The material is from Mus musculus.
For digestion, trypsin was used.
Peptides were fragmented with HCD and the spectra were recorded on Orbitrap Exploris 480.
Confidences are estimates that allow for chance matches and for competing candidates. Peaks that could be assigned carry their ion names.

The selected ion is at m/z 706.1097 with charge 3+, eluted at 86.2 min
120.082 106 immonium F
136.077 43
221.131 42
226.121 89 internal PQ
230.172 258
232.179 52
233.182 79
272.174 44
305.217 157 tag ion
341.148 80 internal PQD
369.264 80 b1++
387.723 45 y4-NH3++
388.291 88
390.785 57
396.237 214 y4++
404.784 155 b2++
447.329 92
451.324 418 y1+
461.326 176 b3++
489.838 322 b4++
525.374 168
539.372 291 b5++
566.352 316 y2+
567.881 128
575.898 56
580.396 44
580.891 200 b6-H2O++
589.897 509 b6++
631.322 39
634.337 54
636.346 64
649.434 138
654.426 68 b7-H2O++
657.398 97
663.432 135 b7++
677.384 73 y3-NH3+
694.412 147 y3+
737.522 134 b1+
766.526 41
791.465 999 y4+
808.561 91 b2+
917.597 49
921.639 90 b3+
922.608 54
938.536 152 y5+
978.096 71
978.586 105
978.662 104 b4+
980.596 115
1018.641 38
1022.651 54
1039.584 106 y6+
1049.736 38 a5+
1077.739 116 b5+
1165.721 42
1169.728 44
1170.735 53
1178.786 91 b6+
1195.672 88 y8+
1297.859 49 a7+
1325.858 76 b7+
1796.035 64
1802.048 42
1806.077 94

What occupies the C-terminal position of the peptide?
Lysine (K).

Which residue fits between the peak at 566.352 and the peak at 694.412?
Measured gap 128.060 versus residue mass 128.059: a match to glutamine (Q).

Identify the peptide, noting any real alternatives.
(tmtpro)-K(tmtpro)AIGVTFPQDK(tmtpro) (99%)

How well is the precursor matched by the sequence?
Computed m/z 706.1031, giving +9.4 ppm error.

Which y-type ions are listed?
y1, y2, y3, y4, y5, y6 and y8.